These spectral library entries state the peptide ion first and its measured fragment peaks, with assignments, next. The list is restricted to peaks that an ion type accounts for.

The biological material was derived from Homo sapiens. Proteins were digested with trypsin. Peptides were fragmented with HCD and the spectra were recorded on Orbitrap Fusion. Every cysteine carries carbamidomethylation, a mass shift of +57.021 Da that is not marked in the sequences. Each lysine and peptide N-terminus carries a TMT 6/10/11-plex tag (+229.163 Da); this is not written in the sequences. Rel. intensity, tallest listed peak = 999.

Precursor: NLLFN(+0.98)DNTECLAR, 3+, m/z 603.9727
120.081	727	immonium F
175.119	184	y1
230.170	140	intact tag
246.156	146	y2
263.102	86	internal FN(+0.98)
344.213	293	b1
359.240	119	y3
378.129	68	internal FN(+0.98)D
429.302	143	a2
457.297	999	b2
519.271	396	y4
542.386	74	a3
570.381	995	b3
648.314	356	y5
717.450	244	b4
749.361	222	y6
832.478	182	b5
845.393	55	y7-H2O
846.379	131	y7-NH3
863.404	170	y7
947.504	196	b6
961.406	115	y8-NH3
978.432	105	y8
1061.547	85	b7
1075.447	56	y9-H2O
1076.433	141	y9-NH3
1093.456	153	y9
1223.502	68	y10-NH3
1240.529	76	y10
Probability correct: 99%

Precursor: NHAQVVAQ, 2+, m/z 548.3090
101.071	43	immonium Q
110.071	20	immonium H
147.076	169	y1
200.103	17	y2-H2O
201.087	40	y2-NH3
218.113	147	y2
228.134	13	internal QV
230.170	31	intact tag
332.172	17	b4-NH3++
340.687	999	b4++
344.212	19	b1
381.708	25	b5-NH3++
390.221	575	b5++
439.755	82	b6++
453.278	18	a2
475.275	14	b7++
481.272	75	b2
552.309	183	b3
652.372	20	a4
680.368	211	b4
751.441	46	a5
779.436	182	b5
850.513	19	a6
878.505	106	b6
949.543	41	b7
Probability correct: 99%

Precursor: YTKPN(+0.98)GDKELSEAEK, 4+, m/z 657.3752
230.170	216	intact tag
376.275	77	y1
393.233	43	b1
426.273	136	b3++
505.319	44	y2
532.313	999	b5++
574.661	54	b9+++
576.355	104	y3
612.357	50	b10+++
618.338	173	b7++
652.872	102	p-H2O++++
653.123	158	p-NH3++++
653.373	116	p-NH3++++ 13C
684.381	91	b12+++
696.412	251	y8++
745.423	71	y14+++
751.072	51	b14+++
782.435	847	y10++
792.432	107	y5
839.948	43	y11++
888.475	152	y12++
905.509	88	y6
Probability correct: 99%